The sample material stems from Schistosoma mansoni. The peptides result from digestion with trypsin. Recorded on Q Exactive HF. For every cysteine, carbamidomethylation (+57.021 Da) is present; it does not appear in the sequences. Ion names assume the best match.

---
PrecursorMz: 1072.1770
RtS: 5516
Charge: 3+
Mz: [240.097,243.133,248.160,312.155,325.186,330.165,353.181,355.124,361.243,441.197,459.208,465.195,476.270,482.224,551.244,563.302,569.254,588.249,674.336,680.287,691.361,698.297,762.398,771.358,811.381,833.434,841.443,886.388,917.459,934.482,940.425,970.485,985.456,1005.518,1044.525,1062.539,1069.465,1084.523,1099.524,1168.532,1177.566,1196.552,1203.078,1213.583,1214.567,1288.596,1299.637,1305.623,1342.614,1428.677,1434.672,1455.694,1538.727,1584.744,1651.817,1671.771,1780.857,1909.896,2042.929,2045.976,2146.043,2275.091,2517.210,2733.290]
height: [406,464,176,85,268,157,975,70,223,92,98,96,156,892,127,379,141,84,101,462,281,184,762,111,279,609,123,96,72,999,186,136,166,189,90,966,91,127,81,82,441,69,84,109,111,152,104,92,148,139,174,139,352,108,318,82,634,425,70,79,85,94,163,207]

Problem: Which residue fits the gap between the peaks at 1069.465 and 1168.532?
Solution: The step is 99.067; valine (V) has residue mass 99.068 and matches it.

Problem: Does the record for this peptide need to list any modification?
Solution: Yep: cyclisation to pyroglutamate on the N-terminus.

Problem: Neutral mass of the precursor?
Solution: Using (m/z − 1.00728) × 3, the mass is 3213.509 Da.

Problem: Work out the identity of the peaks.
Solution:
mz,ion
240.097,b2
243.133,int(LE)
248.160,y2
312.155,int(LES-18)
325.186,a3
330.165,int(LES)
353.181,b3
361.243,y3
459.208,int(LESE)
465.195,b4-17
476.270,y4
482.224,b4
551.244,b5-18
563.302,y5
569.254,b5
674.336,y6-17
680.287,b6-18
691.361,y6
698.297,b6
762.398,y7
811.381,b7
833.434,y8
917.459,y9-17
934.482,y9
940.425,b8
1005.518,y10
1044.525,y11-18
1062.539,y11
1069.465,b9
1168.532,b10
1177.566,y12
1288.596,y13-17
1305.623,y13
1434.672,y14
1538.727,b13
1651.817,b14
1780.857,b15
1909.896,b16
2146.043,y20
2275.091,y21
2517.210,y23
2733.290,y25

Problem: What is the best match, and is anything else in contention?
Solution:
1. (pyro)-QQLESELEEVVDRLEEQDGATAAQSDLTK	high, 99%

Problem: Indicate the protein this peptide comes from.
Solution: Paramyosin (A0A3Q0KIP4), residues 1123 to 1151; number of other genes with the same peptide: 3.